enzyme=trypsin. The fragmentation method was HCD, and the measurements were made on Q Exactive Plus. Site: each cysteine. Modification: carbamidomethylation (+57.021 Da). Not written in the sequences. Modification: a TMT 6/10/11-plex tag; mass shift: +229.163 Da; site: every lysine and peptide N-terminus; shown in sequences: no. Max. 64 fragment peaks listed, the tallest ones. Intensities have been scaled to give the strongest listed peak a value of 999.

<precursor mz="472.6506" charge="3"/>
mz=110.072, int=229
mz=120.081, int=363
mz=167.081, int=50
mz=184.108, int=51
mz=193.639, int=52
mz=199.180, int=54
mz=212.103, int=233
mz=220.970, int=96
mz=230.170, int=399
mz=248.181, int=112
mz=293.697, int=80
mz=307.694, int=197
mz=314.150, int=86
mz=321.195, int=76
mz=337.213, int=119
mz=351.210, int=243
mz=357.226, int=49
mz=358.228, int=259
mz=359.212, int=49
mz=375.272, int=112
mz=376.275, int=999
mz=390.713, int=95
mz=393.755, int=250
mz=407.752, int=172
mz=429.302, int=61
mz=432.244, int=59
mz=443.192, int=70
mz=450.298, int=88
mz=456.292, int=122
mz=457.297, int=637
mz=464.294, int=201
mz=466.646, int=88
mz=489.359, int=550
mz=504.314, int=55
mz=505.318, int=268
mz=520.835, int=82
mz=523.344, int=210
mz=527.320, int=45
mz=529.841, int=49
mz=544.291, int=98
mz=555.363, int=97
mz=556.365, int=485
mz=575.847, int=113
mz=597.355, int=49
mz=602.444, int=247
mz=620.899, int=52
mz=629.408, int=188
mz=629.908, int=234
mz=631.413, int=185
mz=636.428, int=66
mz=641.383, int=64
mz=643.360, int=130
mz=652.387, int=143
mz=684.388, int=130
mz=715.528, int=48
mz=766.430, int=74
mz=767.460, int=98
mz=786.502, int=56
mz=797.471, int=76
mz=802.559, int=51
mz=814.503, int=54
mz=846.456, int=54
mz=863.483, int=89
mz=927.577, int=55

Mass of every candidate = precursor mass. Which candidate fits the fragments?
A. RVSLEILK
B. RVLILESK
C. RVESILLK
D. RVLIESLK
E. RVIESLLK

RVESILLK, choice C. For the b and y ions, the match counts are 9 for A, 3 for B, 13 for C, 6 for D and 9 for E.

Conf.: 99%
Marked peaks: 376.275 -> y1+, 489.359 -> y2+, 602.444 -> y3+, 715.528 -> y4+, 802.559 -> y5+, 193.639 -> b1++, 307.694 -> b3++, 351.210 -> b4++, 814.503 -> b5+, 407.752 -> b5++, 927.577 -> b6+, 464.294 -> b6++, 520.835 -> b7++, 457.297 -> y6-H2O++, 597.355 -> b3-NH3+, 684.388 -> b4-NH3+, 797.471 -> b5-NH3+, 786.502 -> a5+, 466.646 -> prec-H2O+++, 230.170 -> intact tag
Apparently also in the isolation window: QVVPNFEK, charge 3, m/z 473.62; its peaks: 505.318 -> y2+, 556.365 -> b3+, 652.387 -> y3+, 766.430 -> y4+, 767.460 -> b5+, 863.483 -> y5+